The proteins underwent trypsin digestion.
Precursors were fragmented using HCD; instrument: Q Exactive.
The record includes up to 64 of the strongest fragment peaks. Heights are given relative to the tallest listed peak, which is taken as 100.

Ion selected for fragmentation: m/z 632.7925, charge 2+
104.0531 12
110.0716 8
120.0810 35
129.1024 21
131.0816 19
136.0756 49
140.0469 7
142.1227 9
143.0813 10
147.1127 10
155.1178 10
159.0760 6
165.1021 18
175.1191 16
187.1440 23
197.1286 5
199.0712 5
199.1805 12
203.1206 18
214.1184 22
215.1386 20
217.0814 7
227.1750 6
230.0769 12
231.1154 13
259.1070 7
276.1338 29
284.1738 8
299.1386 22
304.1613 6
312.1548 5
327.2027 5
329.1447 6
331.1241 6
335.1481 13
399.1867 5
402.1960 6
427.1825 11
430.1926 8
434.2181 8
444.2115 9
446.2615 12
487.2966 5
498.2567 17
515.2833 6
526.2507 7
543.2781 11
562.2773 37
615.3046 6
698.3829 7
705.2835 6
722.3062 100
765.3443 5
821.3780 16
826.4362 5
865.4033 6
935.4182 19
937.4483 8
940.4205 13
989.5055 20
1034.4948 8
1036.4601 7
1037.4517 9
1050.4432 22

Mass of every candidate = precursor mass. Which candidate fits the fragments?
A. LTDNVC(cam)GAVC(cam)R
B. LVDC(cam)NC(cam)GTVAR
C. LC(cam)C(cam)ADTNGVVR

(A)

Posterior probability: 99%
Fragment assignments: 722.3062 = y6; 562.2773 = y5; 187.1440 = a2; 1050.4432 = y9; 215.1386 = b2; 935.4182 = y8; 821.3780 = y7; 175.1191 = y1; 335.1481 = y2; 543.2781 = b5; 427.1825 = b4-NH3; 444.2115 = b4; 434.2181 = y3; 430.1926 = internal TDNV; 526.2507 = b5-NH3; 515.2833 = a5; 331.1241 = internal TDN; 329.1447 = internal DNV; 705.2835 = y6-NH3; 312.1548 = b3-H2O; 197.1286 = b2-H2O